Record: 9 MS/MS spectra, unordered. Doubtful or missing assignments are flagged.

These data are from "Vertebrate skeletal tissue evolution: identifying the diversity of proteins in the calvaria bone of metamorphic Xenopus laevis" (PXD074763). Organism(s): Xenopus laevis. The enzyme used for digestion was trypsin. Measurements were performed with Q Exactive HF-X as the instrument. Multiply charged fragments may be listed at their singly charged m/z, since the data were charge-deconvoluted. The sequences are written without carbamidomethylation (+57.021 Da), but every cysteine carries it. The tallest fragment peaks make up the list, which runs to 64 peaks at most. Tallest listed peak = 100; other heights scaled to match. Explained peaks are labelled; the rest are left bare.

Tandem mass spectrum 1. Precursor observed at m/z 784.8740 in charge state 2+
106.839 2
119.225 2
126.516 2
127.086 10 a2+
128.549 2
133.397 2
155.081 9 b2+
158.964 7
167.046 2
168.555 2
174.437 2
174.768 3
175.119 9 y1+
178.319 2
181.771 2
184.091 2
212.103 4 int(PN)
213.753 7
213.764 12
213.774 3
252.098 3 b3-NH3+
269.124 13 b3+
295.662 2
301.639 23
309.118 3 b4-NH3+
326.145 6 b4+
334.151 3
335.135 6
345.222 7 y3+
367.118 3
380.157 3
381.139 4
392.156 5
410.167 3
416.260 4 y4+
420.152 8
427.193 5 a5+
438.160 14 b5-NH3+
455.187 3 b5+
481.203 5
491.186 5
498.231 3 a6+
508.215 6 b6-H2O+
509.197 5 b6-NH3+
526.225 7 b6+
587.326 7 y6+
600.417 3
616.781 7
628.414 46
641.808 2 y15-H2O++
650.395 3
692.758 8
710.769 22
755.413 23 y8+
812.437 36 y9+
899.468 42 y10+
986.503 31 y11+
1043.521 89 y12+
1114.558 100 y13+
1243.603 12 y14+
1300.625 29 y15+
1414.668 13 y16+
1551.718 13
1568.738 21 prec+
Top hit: GPNGEAGSSGPAGNAGIR 0.99
Chemical formula: C62H101N23O25; Bond coverage: 13 of 17; Taxon: Xenopus laevis

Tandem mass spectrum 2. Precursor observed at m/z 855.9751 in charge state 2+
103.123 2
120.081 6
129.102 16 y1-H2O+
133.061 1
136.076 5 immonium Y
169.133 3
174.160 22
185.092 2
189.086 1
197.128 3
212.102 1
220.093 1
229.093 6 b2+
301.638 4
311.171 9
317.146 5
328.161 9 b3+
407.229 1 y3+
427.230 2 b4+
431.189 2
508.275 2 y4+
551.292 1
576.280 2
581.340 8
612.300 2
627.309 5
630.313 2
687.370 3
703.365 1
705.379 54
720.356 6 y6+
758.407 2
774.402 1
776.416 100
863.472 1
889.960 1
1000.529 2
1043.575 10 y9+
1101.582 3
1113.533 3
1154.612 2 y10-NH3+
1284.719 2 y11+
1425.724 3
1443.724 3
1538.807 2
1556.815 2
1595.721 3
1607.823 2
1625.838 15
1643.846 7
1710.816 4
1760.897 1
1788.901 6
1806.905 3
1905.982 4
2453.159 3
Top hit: NNVVLQPLLPDTPYK 0.90
Chemical formula: C79H127N19O23; Bond coverage: 7 of 14

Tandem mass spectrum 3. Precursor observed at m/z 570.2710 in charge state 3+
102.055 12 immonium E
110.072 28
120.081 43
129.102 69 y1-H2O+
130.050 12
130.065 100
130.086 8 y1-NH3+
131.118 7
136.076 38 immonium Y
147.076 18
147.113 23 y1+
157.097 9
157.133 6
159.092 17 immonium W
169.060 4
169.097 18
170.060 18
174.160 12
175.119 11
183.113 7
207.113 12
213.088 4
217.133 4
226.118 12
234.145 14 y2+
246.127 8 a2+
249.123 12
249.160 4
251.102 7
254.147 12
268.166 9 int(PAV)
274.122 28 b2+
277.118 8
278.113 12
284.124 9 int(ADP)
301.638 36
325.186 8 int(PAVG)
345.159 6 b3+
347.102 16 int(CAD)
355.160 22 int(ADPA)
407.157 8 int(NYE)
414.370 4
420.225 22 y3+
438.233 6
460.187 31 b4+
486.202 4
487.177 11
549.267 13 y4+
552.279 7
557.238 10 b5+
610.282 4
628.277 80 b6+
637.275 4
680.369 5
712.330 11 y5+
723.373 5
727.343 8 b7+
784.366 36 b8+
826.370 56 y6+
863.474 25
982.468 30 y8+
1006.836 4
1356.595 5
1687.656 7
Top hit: LCADPAVGVNYEWSK 0.99
Chemical formula: C76H113N19O24S; Bond coverage: 13 of 14

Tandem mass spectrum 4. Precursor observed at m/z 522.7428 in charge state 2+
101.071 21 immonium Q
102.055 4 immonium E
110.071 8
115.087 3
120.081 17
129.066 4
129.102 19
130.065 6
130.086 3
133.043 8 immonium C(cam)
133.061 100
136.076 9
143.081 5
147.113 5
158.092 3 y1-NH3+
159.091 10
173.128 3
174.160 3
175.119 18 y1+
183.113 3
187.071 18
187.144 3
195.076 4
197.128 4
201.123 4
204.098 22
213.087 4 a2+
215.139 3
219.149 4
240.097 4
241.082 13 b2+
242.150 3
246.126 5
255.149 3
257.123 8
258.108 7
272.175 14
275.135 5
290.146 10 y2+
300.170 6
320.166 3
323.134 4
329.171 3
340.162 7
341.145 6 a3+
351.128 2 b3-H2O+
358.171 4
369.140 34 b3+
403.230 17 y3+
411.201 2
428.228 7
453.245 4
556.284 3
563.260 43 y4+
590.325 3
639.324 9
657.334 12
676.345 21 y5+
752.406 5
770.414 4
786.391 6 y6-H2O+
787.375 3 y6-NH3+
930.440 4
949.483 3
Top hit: (pyro)-QEQLCLDR 0.99
Chemical formula: C42H69N13O16S; Bond coverage: 6 of 7

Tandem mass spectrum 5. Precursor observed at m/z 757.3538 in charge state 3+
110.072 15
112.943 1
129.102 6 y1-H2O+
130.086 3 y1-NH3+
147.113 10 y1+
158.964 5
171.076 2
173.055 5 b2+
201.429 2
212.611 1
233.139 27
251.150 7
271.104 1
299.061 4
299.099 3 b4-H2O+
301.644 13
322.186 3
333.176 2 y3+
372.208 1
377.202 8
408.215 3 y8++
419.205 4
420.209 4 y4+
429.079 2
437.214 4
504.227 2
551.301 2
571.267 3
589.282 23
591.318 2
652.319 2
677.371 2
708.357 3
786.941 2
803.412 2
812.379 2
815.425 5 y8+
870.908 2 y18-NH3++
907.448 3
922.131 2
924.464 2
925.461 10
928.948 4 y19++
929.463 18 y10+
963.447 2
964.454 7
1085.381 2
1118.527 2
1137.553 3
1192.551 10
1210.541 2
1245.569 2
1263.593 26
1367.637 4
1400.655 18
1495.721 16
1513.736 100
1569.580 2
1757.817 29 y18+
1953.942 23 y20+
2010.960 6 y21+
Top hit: GDSGPVGRPGEQGM(ox)GGPQGLSGEK 0.70 / GDSGPVGRP(ox)GEQGMGGPQGLSGEK 0.20
These differ only in where the modification sits.
Taxon: Xenopus laevis

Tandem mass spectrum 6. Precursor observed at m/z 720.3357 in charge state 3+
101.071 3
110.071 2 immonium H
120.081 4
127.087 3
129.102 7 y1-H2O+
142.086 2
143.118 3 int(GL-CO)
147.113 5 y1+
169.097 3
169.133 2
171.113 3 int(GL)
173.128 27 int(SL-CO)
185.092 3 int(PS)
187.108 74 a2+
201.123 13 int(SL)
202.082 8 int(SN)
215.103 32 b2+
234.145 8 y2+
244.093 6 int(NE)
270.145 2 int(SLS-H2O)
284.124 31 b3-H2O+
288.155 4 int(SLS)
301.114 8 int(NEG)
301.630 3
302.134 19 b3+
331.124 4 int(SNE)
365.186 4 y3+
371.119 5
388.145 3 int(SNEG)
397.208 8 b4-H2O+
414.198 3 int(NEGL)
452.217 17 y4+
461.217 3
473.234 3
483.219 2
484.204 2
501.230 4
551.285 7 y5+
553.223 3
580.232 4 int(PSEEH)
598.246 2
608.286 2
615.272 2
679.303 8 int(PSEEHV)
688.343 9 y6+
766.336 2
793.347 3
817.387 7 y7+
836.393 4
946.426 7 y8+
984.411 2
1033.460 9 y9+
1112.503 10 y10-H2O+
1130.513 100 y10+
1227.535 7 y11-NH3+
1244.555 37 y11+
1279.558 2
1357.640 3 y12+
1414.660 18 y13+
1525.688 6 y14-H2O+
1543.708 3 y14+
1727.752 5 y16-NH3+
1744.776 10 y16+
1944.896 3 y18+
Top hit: DVSLSNEGLNPSEEHVSMSK 0.99
Chemical formula: C88H143N25O36S; Bond coverage: 17 of 19

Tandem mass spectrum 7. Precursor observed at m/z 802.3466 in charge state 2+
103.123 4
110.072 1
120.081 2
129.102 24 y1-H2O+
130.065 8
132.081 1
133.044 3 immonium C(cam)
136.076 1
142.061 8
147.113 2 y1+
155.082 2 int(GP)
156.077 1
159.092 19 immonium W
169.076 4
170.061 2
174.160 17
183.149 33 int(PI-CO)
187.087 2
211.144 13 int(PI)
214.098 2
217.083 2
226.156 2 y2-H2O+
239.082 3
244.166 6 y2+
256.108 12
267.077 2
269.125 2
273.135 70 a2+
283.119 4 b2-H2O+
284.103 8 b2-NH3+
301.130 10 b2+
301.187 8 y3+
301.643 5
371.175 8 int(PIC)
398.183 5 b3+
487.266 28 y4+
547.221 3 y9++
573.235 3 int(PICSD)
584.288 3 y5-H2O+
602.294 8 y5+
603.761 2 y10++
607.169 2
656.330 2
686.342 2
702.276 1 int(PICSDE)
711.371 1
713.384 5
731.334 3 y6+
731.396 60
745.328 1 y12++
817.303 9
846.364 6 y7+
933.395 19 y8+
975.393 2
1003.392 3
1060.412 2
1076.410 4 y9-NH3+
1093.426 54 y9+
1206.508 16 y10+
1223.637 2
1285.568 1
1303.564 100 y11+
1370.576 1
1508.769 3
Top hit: NWPICSDEDWGPK 0.99
Chemical formula: C71H98N18O23S; Bond coverage: 12 of 12

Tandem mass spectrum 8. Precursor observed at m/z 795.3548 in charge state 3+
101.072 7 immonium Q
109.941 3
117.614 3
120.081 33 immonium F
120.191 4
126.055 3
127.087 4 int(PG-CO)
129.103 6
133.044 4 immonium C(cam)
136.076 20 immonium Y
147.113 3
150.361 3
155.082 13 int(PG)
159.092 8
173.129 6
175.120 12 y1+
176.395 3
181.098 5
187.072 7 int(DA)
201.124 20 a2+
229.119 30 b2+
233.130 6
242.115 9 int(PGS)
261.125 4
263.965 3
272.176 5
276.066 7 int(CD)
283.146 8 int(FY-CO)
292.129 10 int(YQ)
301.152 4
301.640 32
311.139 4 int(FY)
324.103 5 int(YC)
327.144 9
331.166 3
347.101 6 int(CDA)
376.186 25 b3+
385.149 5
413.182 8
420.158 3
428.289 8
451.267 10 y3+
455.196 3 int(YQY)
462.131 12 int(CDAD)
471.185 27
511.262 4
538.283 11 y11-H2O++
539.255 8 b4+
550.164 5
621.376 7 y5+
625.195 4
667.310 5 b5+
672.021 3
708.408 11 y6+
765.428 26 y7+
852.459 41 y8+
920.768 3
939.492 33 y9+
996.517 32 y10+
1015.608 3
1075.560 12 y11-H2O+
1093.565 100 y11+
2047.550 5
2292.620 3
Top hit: DLFYQYCDADPGSSGSGIYIR 0.99
Chemical formula: C105H150N26O36S; Bond coverage: 13 of 20; Taxon: Xenopus laevis

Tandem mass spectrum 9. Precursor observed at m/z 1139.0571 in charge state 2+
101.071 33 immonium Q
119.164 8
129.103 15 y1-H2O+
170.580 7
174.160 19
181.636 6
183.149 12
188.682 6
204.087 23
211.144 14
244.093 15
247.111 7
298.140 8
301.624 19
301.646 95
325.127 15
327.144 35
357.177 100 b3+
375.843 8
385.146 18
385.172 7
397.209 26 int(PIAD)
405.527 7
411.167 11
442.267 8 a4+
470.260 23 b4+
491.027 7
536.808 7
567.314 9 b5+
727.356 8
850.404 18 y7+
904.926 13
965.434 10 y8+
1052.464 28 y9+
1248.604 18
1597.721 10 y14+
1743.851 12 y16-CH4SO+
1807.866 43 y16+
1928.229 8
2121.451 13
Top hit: IDQLPIADVM(ox)ISDFGEQNQK 0.90
Chemical formula: C98H157N25O35S; Bond coverage: 7 of 19